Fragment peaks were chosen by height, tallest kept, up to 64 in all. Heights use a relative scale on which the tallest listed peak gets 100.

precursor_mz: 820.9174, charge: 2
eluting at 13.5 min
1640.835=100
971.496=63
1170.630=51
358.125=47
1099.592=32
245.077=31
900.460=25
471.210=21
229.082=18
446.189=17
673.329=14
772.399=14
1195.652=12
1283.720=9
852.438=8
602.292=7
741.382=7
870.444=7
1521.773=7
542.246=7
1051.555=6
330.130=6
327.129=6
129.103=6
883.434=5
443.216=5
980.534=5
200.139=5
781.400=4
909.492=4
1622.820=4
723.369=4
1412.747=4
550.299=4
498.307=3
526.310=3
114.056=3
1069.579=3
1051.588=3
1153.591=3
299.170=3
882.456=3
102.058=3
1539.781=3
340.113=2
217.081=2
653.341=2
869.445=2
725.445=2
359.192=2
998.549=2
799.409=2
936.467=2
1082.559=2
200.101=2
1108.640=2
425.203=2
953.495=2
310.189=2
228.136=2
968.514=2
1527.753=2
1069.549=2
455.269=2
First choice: (+42.01)-ADEIAKAQVARPGGDT
Confidence in the match: 99%
Intensity explained: 86%; Protein: Adenosine 5'-monophosphoramidase HINT1 (HINT1, P49773); Precursor neutral mass: 1639.820 Da
Assigned peaks: y5+ at 446.189 | y6+ at 602.292 | y7+ at 673.329 | y8+ at 772.399 | y9+ at 900.460 | y10+ at 971.496 | y11+ at 1099.592 | y11++ at 550.299 | y12+ at 1170.630 | y13+ at 1283.720 | y14+ at 1412.747 | b1+ at 114.056 | b2+ at 229.082 | b3+ at 358.125 | b4+ at 471.210 | b5+ at 542.246 | b7+ at 741.382 | b8+ at 869.445 | b9+ at 968.514 | b11+ at 1195.652 | b15+ at 1521.773 | y2-H2O+ at 217.081 | y9-H2O+ at 882.456 | y9-NH3+ at 883.434 | y10-H2O+ at 953.495 | y11-NH3+ at 1082.559 | y12-NH3+ at 1153.591 | b3-H2O+ at 340.113 | b7-H2O+ at 723.369 | a3+ at 330.130 | a4+ at 443.216 | parent+ at 1640.835 | int(AK) at 200.139 | int(QV) at 228.136 | int(DE) at 245.077 | int(PGGD) at 327.129

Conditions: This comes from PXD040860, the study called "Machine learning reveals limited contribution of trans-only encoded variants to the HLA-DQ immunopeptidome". In terms of species, the sample is from Homo sapiens. Keep in mind that nobody digested this sample with a protease before measuring it. The mass spectrometer used for acquisition was TripleTOF 5600.